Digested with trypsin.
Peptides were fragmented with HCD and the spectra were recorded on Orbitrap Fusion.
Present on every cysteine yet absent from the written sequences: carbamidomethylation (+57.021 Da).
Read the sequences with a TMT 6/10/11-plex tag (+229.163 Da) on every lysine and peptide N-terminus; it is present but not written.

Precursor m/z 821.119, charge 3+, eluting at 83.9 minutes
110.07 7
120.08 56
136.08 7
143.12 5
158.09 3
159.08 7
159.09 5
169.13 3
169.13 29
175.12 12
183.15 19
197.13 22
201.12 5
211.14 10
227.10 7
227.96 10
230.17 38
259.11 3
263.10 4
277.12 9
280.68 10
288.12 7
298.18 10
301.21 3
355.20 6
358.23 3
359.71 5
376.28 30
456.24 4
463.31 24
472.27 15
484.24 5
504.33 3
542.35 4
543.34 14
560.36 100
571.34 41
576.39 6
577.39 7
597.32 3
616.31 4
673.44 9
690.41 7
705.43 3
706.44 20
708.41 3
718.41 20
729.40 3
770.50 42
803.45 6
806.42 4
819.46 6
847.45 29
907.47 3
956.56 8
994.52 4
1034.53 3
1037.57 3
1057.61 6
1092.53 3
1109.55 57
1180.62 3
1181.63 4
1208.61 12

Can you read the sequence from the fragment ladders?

A neutral mass of 2460.335 Da follows from the precursor at m/z 821.119 with charge 3+.

Starting from water plus a proton (19.018), the y series reads from the C-terminus:
y1 376.28: +357.26 = K(+229.16)
y2 463.31: +87.03 = S
y3 560.36: +97.05 = P
y4 673.44: +113.08 = L/I
y5 770.50: +97.06 = P
y? 956.56: +186.06 = maybe W, or A + D, or E + G; order not shown
y? 1057.61: +101.05 = T
Difference between MH+ and the last y ion: 1403.73 = a stretch that the mass alone does not identify

Take a proton (1.007) as the start and read the b series from the N-terminus:
b1 301.21: +300.20 = A with the terminal +229.16
b2 358.23: +57.02 = G
b3 472.27: +114.04 = N
b4 571.34: +99.07 = V
b5 718.41: +147.07 = F
b6 847.45: +129.04 = E
b7 994.52: +147.07 = F
b8 1109.55: +115.03 = D
b9 1208.61: +99.06 = V

b 1208.61 plus y 1057.61 differs from the neutral mass plus two protons by 196.13 = maybe P + V; order not shown

Result: AGNVFEFDV<196.13>T<186.06>PLPSK, incomplete where a mass is shown. Any L could be I.

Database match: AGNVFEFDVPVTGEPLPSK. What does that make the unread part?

The gap of 196.13 is PV, calculated 196.121.
The gap of 186.06 is GE, calculated 186.064.
Total: 2460.331 Da calculated, 2460.335 Da from the precursor.

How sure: near certain, 99%
Peak identities:
* 120.08 = Imm-F
* 159.08 = int TG
* 169.13 = int VP-CO
* 183.15 = int PL-CO
* 197.13 = int VP
* 201.12 = int VT
* 211.14 = int PL
* 227.10 = int EP
* 230.17 = whole tag
* 259.11 = int FE-H2O
* 263.10 = int FD
* 277.12 = int FE
* 280.68 = y(3)++
* 288.12 = int TGE
* 298.18 = int PVT
* 301.21 = b(1)
* 355.20 = int PVTG
* 358.23 = b(2)
* 376.28 = y(1)
* 463.31 = y(2)
* 472.27 = b(3)
* 484.24 = int PVTGE
* 542.35 = y(3)-H2O
* 543.34 = a(4)
* 560.36 = y(3)
* 571.34 = b(4)
* 673.44 = y(4)
* 690.41 = a(5)
* 718.41 = b(5)
* 770.50 = y(5)
* 819.46 = a(6)
* 847.45 = b(6)
* 956.56 = y(7)
* 994.52 = b(7)
* 1057.61 = y(8)
* 1092.53 = b(8)-NH3
* 1109.55 = b(8)
* 1180.62 = a(9)
* 1181.63 = a(9) isotope
* 1208.61 = b(9)